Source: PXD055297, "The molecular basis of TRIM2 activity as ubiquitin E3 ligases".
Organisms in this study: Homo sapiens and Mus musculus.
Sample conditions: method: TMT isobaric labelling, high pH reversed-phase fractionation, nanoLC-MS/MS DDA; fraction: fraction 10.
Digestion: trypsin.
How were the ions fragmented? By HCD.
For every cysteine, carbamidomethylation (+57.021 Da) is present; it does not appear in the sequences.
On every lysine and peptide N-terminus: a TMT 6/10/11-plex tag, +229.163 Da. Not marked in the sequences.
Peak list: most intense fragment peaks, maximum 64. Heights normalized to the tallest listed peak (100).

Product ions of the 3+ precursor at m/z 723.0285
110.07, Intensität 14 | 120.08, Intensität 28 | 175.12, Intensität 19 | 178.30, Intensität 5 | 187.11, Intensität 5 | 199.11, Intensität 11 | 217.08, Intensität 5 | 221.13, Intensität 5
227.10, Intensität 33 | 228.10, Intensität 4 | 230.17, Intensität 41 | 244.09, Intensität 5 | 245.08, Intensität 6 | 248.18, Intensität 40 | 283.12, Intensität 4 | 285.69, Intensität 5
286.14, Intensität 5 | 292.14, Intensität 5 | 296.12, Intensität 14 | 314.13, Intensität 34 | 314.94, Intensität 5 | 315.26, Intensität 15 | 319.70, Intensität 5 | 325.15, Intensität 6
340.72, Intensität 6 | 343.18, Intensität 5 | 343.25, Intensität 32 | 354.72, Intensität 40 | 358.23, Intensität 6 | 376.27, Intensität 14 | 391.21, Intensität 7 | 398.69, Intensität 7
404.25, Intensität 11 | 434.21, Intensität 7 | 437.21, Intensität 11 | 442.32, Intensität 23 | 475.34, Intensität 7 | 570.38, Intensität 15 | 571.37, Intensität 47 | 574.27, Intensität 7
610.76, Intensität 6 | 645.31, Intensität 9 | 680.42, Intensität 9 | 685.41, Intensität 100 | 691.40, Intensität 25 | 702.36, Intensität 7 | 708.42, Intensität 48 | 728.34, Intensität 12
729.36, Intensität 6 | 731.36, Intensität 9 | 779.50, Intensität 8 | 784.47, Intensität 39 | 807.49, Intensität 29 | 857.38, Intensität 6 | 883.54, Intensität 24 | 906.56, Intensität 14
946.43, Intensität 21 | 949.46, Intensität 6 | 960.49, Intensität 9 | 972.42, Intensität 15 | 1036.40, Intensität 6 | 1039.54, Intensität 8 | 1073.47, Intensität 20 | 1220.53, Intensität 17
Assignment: LVQDVVFTDEM[Oxidation]AHFDR, 99%
Modified residues: oxidation on M11 | Formula: C93[13C]4H148N23[15N]O30S | Calculated monoisotopic mass: 2166.0618 Da | Error: +0.8 ppm | Bonds covered: 11 of 15 | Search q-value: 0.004 | Measured neutral mass: 2166.064 Da
Identified fragments: 685.41 -> b4, 230.17 -> cleaved tag, 784.47 -> b5, 343.25 -> b1, 120.08 -> imm(F), 883.54 -> b6, 442.32 -> b2, 1073.47 -> y9-CH4SO, 175.12 -> y1, 1220.53 -> y10-CH4SO, 315.26 -> a1, 570.38 -> b3, 972.42 -> y8-CH4SO, 110.07 -> imm(H), 728.34 -> y6-CH4SO, 437.21 -> y3, 645.31 -> y5, 574.27 -> y4, 1036.40 -> y8